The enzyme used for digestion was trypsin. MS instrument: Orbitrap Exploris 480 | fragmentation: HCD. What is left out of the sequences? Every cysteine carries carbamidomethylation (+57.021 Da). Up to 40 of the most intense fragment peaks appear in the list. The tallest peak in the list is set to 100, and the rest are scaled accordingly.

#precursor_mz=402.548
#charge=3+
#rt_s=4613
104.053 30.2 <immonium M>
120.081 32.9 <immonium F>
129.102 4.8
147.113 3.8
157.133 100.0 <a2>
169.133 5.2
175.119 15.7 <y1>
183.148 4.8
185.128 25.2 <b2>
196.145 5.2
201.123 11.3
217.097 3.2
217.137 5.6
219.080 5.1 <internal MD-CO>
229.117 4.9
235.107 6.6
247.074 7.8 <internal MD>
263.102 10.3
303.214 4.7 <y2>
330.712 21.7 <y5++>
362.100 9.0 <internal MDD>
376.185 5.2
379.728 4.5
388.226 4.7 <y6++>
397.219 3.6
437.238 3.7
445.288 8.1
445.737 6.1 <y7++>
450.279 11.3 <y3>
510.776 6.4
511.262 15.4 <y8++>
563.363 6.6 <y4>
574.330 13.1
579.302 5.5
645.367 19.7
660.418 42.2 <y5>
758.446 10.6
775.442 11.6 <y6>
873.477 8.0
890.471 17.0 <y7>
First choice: ALMDDPLFKR - 99%
Chemical formula: C54H88N14O15S
Calculated monoisotopic mass: 1204.6274 Da
Intensity explained: 70%
Cleavages seen: 8 of 9
Neutral mass: 1204.622 Da